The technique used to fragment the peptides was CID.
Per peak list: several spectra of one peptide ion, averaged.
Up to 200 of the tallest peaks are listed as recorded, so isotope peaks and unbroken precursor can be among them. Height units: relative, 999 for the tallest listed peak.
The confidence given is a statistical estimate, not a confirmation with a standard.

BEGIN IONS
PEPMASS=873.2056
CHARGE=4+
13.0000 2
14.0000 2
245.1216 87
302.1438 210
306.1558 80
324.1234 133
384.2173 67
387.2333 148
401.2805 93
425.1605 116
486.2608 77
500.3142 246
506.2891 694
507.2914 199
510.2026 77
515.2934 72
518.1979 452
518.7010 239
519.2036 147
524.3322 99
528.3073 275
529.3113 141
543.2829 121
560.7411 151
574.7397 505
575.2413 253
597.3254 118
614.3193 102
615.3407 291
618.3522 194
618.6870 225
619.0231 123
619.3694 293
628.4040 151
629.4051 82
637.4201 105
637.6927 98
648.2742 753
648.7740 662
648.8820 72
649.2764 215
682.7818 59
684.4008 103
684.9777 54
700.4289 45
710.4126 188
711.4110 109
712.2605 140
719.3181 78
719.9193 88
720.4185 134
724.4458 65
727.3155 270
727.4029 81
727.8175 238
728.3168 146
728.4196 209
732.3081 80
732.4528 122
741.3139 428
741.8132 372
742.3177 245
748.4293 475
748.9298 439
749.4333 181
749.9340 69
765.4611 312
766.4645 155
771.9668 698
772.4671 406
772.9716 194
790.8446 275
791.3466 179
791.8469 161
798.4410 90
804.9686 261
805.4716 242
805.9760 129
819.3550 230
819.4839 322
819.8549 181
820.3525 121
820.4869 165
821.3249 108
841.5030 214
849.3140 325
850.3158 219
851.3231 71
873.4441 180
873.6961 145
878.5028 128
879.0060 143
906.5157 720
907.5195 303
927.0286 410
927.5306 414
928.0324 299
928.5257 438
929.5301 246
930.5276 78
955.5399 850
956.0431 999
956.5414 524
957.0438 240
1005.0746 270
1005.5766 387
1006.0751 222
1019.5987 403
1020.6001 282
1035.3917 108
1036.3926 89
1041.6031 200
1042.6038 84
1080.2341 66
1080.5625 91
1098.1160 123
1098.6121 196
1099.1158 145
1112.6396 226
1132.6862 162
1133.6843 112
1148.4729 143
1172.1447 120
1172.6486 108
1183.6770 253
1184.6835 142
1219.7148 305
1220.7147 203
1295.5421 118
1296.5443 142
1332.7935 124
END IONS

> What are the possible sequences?
DHAWSDHWIFWVGPFIGAALAAIYHQVIIR
Assignment confidence: secure, 99%

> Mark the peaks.
956.0431 [y18(2+) isotope], 955.5399 [y18(2+)], 648.2742 [b10(2+)], 648.7740 [b10(2+) isotope], 956.5414 [y18(2+) 2nd isotope], 574.7397 [b9(2+)], 748.4293 [y14(2+)], 518.1979 [b8(2+)], 748.9298 [y14(2+) isotope], 928.5257 [y7], 741.3139 [b11(2+)], 927.5306 [y17(2+) isotope], 927.0286 [y17(2+)], 1005.5766 [y19(2+) isotope], 741.8132 [b11(2+) isotope], 849.3140 [b7], 765.4611 [y6], 928.0324 [y17(2+) 2nd isotope], 790.8446 [b12(2+)], 1005.0746 [y19(2+)], 804.9686 [y15(2+)], 575.2413 [b9(2+) isotope], 1183.6770 [y10], 929.5301 [y7 isotope], 742.3177 [b11(2+) 2nd isotope], 805.4716 [y15(2+) isotope], 957.0438 [y18(2+) 3rd isotope], 518.7010 [b8(2+) isotope], 819.3550 [b13(2+)], 1112.6396 [y9], 618.6870 [y17(3+) isotope], 1006.0751 [y19(2+) 2nd isotope], 850.3158 [b7 isotope], 649.2764 [b10(2+) 2nd isotope], 302.1438 [int(GPF)], 1041.6031 [y8], 1098.6121 [y20(2+) isotope], 618.3522 [y17(3+)], 749.4333 [y14(2+) 2nd isotope], 819.8549 [b13(2+) isotope], 791.3466 [b12(2+) isotope], 791.8469 [b12(2+) 2nd isotope], 766.4645 [y6 isotope], 628.4040 [y5], 519.2036 [b8(2+) 2nd isotope], 1099.1158 [y20(2+) 2nd isotope], 1148.4729 [b9], 879.0060 [y16(2+) isotope], 1296.5443 [b10 isotope], 1184.6835 [y10 isotope], 712.2605 [b6], 720.4185 [y13(2+) isotope], 324.1234 [b3], 805.9760 [y15(2+) 2nd isotope], 878.5028 [y16(2+)], 619.0231 [y17(3+) 2nd isotope], 1098.1160 [y20(2+)], 820.3525 [b13(2+) 2nd isotope], 1295.5421 [b10], 425.1605 [b7(2+)], 1035.3917 [b8], 821.3249 [a7], 684.4008 [y12(2+)], 401.2805 [y3], 1036.3926 [b8 isotope], 719.9193 [y13(2+)], 245.1216 [int(PF)], 1042.6038 [y8 isotope], 629.4051 [y5 isotope], 732.3081 [b11-H2O(2+)], 930.5276 [y7 2nd isotope], 510.2026 [b4], 486.2608 [int(PFIGA)], 648.8820 [y11(2+)], 851.3231 [b7 2nd isotope], 749.9340 [y14(2+) 3rd isotope]

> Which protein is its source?
Aquaporin PIP1-3/PIP1-4 (PIP1-3, Q9AQU5), residues 255 to 284.

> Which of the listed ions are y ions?
y3, y5, y6, y7, y8, y9, y10, y11, y12, y13, y14, y15, y16, y17, y18, y19 and y20.

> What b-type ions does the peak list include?
b3, b4, b6, b7, b8, b9, b10, b11, b12 and b13.

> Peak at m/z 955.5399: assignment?
m/z 955.5399 is y18(2+): the last 18 residues (GPFIGAALAAIYHQVIIR), charge 2+.